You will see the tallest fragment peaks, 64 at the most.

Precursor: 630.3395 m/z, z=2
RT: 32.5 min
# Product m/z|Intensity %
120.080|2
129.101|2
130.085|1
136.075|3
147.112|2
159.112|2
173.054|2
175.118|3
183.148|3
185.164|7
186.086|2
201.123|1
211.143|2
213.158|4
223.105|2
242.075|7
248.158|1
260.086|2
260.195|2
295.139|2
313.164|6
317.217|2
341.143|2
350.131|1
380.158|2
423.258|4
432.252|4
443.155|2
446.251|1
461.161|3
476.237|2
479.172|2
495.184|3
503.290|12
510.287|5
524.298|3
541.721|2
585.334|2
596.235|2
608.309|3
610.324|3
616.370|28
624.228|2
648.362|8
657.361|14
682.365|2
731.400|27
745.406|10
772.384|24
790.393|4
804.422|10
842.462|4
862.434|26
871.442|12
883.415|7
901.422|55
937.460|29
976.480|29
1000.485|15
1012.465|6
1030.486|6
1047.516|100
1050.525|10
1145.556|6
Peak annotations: y1 175.118; a2 185.164; AN internal 186.086; SI internal 201.123; b2 213.158; y4 432.252; y5 503.290; y6 616.370; y7 731.400; y8 862.434; y9 976.480; y10-NH3 1030.486; y10 1047.516
Candidate peptides:
* LVANMDLASIGR, 0.99
Mods: none | Calculated monoisotopic mass: 1258.6704 Da | Backbone bonds with an ion: 8 of 11 | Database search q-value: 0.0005 | Source protein: Uncharacterized protein (PPAR00522_LOCUS9930, A0A7S0V052) | Location: 635-646 | Neutral mass: 1258.664 Da | Residues whose order the peaks leave open: L1-V2, S9-G11

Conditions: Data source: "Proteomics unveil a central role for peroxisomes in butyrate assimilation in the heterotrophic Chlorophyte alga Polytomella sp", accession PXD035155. The specimen is from Polytomella sp. SAG 198.80. Experimental condition: strain: SAG 198.80; material: cells; medium: HAP medium with acetate (1 gC/L); time: exponential growth phase. Proteolysis: trypsin. The data come from Q Exactive HF.